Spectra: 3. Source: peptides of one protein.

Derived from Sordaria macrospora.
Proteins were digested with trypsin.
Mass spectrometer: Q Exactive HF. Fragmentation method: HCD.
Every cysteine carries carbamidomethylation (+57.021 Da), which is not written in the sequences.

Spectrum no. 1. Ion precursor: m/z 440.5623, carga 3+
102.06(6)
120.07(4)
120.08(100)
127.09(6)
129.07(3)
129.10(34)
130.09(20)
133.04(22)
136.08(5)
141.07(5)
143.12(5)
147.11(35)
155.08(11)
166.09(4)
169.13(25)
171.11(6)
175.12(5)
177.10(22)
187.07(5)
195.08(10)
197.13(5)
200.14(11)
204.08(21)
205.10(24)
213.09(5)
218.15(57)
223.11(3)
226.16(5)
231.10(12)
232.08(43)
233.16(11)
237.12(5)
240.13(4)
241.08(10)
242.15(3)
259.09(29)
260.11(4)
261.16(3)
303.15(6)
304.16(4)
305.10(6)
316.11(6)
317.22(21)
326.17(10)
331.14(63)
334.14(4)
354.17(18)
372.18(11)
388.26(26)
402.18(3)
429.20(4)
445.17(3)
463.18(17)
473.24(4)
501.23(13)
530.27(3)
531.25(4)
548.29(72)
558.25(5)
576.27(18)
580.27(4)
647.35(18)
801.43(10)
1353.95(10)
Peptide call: EEIFGPVCAVAK
Match probability: 99%
Peak labels: 147.11 y1 | 218.15 y2 | 317.22 y3 | 388.26 y4 | 548.29 y5 | 647.35 y6 | 801.43 y8 | 259.09 b2 | 372.18 b3 | 576.27 b5 | 129.10 y1-H2O | 130.09 y1-NH3 | 200.14 y2-H2O | 241.08 b2-H2O | 354.17 b3-H2O | 501.23 b4-H2O | 558.25 b5-H2O | 102.06 a1 | 231.10 a2 | 127.09 int. GP-CO | 143.12 int. AV-CO | 155.08 int. GP | 169.13 int. PV-CO | 171.11 int. AV | 177.10 int. FG-CO | 197.13 int. PV | 204.08 int. CA-CO | 205.10 int. FG | 232.08 int. CA | 233.16 int. IF-CO | 260.11 int. VC | 261.16 int. IF | 331.14 int. VCA | 120.08 immonium F | 133.04 immonium C(cam)

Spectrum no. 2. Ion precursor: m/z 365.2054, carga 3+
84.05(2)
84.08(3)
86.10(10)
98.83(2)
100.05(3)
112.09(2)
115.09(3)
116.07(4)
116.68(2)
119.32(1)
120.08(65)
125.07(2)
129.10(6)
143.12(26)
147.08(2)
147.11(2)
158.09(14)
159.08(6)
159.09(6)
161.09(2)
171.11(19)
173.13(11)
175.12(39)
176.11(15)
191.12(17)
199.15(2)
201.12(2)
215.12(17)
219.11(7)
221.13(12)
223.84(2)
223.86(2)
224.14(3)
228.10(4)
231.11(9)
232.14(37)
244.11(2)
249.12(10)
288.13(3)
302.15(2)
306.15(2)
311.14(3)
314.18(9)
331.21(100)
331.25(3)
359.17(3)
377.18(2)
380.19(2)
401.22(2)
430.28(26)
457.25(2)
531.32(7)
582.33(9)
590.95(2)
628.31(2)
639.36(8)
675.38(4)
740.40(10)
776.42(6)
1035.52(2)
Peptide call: VAFTGSTVVGR
Match probability: 99%
Peak labels: 175.12 y1 | 232.14 y2 | 331.21 y3 | 430.28 y4 | 531.32 y5 | 675.38 y7 | 776.42 y8 | 171.11 b2 | 158.09 y1-NH3 | 215.12 y2-NH3 | 314.18 y3-NH3 | 401.22 b4-H2O | 143.12 a2 | 159.08 int. TG | 173.13 int. TV-CO | 191.12 int. AF-CO | 199.15 int. VV | 201.12 int. TV | 219.11 int. AF | 221.13 int. FT-CO | 231.11 int. FT-H2O | 249.12 int. FT | 288.13 int. FTG-H2O | 306.15 int. FTG | 377.18 int. AFTG | 112.09 immonium R-NH3 | 120.08 immonium F

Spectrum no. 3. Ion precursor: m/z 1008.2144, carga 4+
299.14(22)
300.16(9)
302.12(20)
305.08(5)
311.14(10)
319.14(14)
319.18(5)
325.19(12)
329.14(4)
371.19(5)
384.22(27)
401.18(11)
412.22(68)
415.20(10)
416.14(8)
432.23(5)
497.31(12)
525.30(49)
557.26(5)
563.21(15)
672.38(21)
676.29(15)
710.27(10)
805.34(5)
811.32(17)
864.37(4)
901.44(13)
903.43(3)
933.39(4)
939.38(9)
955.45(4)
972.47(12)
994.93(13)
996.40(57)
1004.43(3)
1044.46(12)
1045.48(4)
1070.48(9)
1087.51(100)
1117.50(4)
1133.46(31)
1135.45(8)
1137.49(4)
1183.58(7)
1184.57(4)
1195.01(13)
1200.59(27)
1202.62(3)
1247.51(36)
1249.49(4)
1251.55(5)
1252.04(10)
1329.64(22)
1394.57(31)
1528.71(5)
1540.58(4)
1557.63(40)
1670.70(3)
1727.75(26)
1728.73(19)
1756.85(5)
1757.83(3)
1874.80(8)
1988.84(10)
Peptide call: SPNIIFNDADIEQAIDWVNFGIYFNHGQTCCAGSR
Match probability: 95%
Peak labels: 319.18 y3 | 710.27 y6 | 811.32 y7 | 939.38 y8 | 996.40 y9 | 1133.46 y10 | 1247.51 y11 | 1394.57 y12 | 1557.63 y13 | 1670.70 y14 | 1727.75 y15 | 864.37 y15++ | 1874.80 y16 | 1988.84 y17 | 994.93 y17++ | 1044.46 y18++ | 1137.49 y19++ | 1195.01 y20++ | 1251.55 y21++ | 299.14 b3 | 412.22 b4 | 525.30 b5 | 672.38 b6 | 901.44 b8 | 972.47 b9 | 1087.51 b10 | 1200.59 b11 | 1329.64 b12 | 1528.71 b14 | 1756.85 b16 | 955.45 b9-NH3 | 1070.48 b10-NH3 | 1183.58 b11-NH3 | 384.22 a4 | 497.31 a5 | 300.16 int. ADI | 311.14 int. EQA-H2O | 319.14 int. NFG | 325.19 int. PNI | 329.14 int. EQA | 371.19 int. IEQ | 401.18 int. DWV | 415.20 int. IDW | 416.14 int. NDAD | 432.23 int. NFGI | 1252.04 y21++ isotope

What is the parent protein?
Aldehyde dehydrogenase (SMACR_08869, A0A8S8ZEQ2).

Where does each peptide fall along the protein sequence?
VAFTGSTVVGR (239-249), SPNIIFNDADIEQAIDWVNFGIYFNHGQTCCAGSR (271-305), EEIFGPVCAVAK (396-407).

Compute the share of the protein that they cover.
58 of 494 amino acid residues (12%).